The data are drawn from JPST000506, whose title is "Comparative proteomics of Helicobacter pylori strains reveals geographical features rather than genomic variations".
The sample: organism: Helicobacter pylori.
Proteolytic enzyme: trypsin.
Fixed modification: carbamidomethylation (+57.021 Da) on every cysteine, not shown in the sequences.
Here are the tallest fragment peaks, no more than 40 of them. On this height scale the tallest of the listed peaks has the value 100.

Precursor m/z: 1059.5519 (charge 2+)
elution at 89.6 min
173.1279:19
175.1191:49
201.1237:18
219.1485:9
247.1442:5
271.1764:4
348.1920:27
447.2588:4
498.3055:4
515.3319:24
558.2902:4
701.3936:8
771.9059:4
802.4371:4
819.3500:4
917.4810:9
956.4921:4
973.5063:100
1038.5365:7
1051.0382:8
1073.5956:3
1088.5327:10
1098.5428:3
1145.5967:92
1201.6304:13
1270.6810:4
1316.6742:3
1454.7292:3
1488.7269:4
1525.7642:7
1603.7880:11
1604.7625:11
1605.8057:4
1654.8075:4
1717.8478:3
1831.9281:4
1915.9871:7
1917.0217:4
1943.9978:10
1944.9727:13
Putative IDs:
* SIFVEANRLDGNTGENLIR (firm)
Mods: none | Molecular formula: C90H148N28O31 | Theoretical neutral mass: 2117.0865 Da | Matched intensity: 88% | Cleavages seen: 11 of 18 | Organism: Helicobacter pylori | Residues the ladder does not order: S1-I2, A6-R8, G11-N12, G14-E15, N16-I18
What each peak is:
173.1279:19 a2
175.1191:49 y1
201.1237:18 b2
219.1485:9 int(FV-CO)
247.1442:5 int(FV)
271.1764:4 y2-NH3
348.1920:27 b3
447.2588:4 b4
498.3055:4 y4-NH3
515.3319:24 y4
558.2902:4 b5-H2O
701.3936:8 y6
771.9059:4 y14²⁺
802.4371:4 y7
819.3500:4 ?
917.4810:9 b8
956.4921:4 y9-NH3
973.5063:100 y9
1038.5365:7 ?
1051.0382:8 parent-NH3²⁺
1073.5956:3 ?
1088.5327:10 y10
1098.5428:3 ?
1145.5967:92 b10
1201.6304:13 y11
1270.6810:4 ?
1316.6742:3 b12
1454.7292:3 y13-NH3
1488.7269:4 ?
1525.7642:7 y14-NH3
1603.7880:11 b15
1604.7625:11 ?
1605.8057:4 ?
1654.8075:4 y15-NH3
1717.8478:3 ?
1831.9281:4 ?
1915.9871:7 a18
1917.0217:4 ?
1943.9978:10 b18
1944.9727:13 ?